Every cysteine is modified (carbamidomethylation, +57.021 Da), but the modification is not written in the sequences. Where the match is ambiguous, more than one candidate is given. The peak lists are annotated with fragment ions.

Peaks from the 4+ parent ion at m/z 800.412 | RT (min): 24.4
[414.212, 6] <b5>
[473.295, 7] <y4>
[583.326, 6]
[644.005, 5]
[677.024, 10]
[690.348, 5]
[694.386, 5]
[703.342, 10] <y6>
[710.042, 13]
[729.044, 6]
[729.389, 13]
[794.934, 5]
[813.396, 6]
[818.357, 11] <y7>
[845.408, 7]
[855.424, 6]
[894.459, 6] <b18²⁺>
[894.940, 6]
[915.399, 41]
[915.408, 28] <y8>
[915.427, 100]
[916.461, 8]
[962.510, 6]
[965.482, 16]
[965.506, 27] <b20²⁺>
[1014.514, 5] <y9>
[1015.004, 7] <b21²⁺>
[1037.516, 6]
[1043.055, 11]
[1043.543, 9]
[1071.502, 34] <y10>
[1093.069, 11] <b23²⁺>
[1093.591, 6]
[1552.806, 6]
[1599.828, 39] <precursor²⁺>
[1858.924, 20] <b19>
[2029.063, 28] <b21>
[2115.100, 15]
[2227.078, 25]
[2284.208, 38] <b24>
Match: VGAGEIETVLLGHPDVAEAAVVGVPDDDLGQR, probability 0.90
Mods: none; Elemental formula: C138H224N38O49; Intensity explained: 45%; Backbone bonds with an ion: 11 of 31; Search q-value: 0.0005; Order taken from the database: V1-E5, I6-E18, L29-R32

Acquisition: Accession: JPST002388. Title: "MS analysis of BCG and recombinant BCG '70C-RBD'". Sample details: organism: Mycobacterium bovis BCG; medium: Sauton medium; extract: SDS-PAGE gel band, in-gel trypsin digest. The digesting enzyme was trypsin. Instrument = TripleTOF 5600.